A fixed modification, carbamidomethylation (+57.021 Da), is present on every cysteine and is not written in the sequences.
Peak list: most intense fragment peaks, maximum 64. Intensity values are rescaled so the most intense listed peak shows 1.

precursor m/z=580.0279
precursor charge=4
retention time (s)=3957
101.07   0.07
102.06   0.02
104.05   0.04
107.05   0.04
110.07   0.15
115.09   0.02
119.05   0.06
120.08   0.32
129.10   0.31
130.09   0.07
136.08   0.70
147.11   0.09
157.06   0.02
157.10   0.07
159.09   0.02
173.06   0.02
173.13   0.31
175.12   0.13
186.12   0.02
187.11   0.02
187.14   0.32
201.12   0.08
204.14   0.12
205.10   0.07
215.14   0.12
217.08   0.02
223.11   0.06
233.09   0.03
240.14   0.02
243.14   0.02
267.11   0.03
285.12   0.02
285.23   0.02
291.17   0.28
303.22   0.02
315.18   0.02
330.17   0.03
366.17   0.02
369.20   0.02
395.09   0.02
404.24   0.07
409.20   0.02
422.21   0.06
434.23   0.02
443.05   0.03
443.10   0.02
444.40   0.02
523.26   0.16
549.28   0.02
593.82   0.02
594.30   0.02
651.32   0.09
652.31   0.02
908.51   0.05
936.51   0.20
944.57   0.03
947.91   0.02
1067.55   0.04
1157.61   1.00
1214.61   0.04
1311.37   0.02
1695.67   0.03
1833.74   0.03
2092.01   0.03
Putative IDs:
1. SIKEIVHEMFSYSDGATMSGK (confidence 0.99)
Elemental formula: C100H157N25O34S2; Precursor error: +2.5 ppm; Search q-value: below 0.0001; Protein match: Tyrosine phenol-lyase (tpl, A0A0B7GY79); Observed mass: 2316.082 Da; Order not shown by the fragments: S1-I2, K3-H7, S11-D14, G15-A16
Fragment ions: 147.11: y1, 204.14: y2, 291.17: y3, 422.21: y4, 523.26: y5, 651.32: y7, 201.12: b2, 404.24: b7²⁺, 936.51: b8, 1067.55: b9, 1214.61: b10, 129.10: y1-H2O, 130.09: y1-NH3, 186.12: y2-H2O, 187.11: y2-NH3, 173.13: a2, 908.51: a8, 173.06: int DG, 205.10: int TM-CO, 215.14: int EI-CO, 233.09: int TM, 243.14: int EI, 267.11: int HE, 102.06: imm(E), 104.05: imm(M), 110.07: imm(H), 120.08: imm(F), 136.08: imm(Y)

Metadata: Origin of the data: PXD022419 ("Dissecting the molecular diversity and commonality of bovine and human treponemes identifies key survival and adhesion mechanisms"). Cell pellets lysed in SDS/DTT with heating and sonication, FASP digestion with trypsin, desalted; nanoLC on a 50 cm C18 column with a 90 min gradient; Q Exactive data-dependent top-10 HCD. Sample details: material: cell pellet. Peptides were generated by digestion with trypsin. Acquired on Q Exactive.